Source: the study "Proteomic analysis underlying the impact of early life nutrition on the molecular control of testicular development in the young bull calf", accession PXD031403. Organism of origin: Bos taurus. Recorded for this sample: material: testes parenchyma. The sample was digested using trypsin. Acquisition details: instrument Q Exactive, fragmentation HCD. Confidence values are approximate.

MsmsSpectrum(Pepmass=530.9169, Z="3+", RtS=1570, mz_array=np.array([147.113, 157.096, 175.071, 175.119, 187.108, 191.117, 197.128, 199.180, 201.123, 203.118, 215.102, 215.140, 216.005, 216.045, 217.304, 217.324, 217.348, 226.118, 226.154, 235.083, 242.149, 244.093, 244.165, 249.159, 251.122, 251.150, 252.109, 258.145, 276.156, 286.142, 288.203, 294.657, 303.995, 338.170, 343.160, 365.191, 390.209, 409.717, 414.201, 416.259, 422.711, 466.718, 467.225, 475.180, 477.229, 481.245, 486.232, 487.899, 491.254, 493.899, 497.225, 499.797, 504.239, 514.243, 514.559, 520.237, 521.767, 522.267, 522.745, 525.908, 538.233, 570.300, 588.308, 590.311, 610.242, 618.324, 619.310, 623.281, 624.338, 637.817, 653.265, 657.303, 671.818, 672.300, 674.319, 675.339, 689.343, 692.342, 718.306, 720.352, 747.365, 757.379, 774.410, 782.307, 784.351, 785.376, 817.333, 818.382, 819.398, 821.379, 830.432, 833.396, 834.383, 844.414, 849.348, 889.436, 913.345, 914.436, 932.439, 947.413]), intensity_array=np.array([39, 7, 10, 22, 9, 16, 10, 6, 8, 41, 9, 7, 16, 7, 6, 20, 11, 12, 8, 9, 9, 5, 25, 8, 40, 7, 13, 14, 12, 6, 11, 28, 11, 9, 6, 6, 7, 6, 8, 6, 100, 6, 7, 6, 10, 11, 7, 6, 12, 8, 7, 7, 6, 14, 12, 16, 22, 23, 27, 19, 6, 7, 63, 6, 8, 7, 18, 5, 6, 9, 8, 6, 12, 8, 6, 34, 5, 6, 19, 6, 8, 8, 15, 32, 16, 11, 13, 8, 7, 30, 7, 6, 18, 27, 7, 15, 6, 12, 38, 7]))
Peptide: DSSGQQVDVSPTSQR
Confidence: secure
Modified residues: none | Formula: C62H103N21O28 | Precursor mass error: +0.5 ppm | Explained intensity: 18% | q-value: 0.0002 | Organism: Bos taurus | Observed mass: 1589.729 Da | Residues the ladder does not order: D1-Q5, Q6-V7, S13-Q14
Fragment annotation: 175.119 (y1), 390.209 (y3), 491.254 (y4), 588.308 (y5), 294.657 (y5++), 675.339 (y6), 338.170 (y6++), 774.410 (y7), 889.436 (y8), 475.180 (b5), 817.333 (b8), 570.300 (y5-H2O), 286.142 (y5-NH3++), 757.379 (y7-NH3), 175.071 (a2)